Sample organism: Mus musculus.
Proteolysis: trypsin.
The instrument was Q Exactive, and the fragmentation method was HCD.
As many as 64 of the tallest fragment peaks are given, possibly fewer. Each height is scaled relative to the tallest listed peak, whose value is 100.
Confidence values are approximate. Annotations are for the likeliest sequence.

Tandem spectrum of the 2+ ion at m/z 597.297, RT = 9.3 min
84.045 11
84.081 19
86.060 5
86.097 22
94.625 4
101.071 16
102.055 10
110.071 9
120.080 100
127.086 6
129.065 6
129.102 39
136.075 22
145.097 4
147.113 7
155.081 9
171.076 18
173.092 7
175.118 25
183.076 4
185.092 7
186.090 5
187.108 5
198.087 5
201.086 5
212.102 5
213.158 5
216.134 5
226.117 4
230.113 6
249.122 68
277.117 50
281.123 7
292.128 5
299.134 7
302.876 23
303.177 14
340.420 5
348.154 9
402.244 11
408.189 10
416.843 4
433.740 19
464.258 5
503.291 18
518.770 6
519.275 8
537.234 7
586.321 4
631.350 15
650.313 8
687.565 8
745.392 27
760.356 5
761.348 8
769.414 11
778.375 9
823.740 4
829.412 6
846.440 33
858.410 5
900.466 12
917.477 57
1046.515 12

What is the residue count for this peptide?
The peptide is 10 residues long.

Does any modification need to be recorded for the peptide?
None.

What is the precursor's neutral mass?
Mass (neutral) 1192.579 Da, computed as (m/z − 1.00728) × 2.

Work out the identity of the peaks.
mz,ion
84.05,imm(E-H2O)
101.07,imm(Q)
102.06,imm(E)
120.08,imm(F)
145.10,int. AT-CO
155.08,int. AT-H2O
173.09,int. AT
175.12,y1
183.08,int. EA-H2O
201.09,int. EA
212.10,int. QT-H2O
230.11,int. QT
249.12,a2
277.12,b2
303.18,y2
348.15,b3
402.24,y3
503.29,y4
631.35,y5
745.39,y6
829.41,y7-NH3
846.44,y7
917.48,y8
1046.52,y9

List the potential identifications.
{"FEATNQTVQR": "99%"}

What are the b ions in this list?
b2 and b3.